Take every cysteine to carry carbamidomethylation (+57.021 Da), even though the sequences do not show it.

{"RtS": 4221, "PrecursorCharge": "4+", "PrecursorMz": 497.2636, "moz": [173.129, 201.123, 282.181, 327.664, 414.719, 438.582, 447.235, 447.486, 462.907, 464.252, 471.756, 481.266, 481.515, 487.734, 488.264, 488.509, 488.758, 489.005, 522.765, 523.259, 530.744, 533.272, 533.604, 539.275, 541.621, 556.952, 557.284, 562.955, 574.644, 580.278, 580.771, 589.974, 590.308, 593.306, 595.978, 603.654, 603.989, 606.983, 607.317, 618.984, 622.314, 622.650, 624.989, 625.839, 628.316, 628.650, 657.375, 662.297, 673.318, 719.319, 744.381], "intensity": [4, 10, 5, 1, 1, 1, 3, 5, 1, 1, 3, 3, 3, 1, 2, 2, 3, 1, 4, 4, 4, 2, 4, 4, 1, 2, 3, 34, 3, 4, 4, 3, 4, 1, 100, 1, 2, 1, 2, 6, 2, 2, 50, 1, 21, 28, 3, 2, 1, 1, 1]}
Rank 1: LSVAQTHM[Oxidation]TQWVGTVRR
Conf.: probable
Lower-ranked matches: nothing close
Modifications: oxidation on M8
Error: -0.6 ppm
Backbone bonds with an ion: 6 of 16
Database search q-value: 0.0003
Protein: RIKEN cDNA 2900026A02 gene (2900026A02Rik, A0A1D5RLN6)
Location: 8-24
Observed mass: 1985.025 Da
Labelled peaks:
462.907,y11^3
744.381,y12^2
539.275,y13^3
562.955,y14^3
595.978,y15^3
447.235,y15^4
624.989,y16^3
201.123,b2
282.181,b3-H2O
173.129,a2
481.266,parent-CH4SO^4
447.486,y15^4 iso1
481.515,parent-CH4SO^4 iso1

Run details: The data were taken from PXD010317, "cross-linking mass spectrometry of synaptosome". This one is from Mus musculus. Sample details: run type: fraction series; strain: C57BL/6; material: hippocampus; extract: synaptosome fraction; treatment: DSSO cross-linking; fraction: SCX fraction 19. Proteins were cut into peptides with trypsin. The fragmentation method was CID, and the measurements were made on LTQ Orbitrap Elite.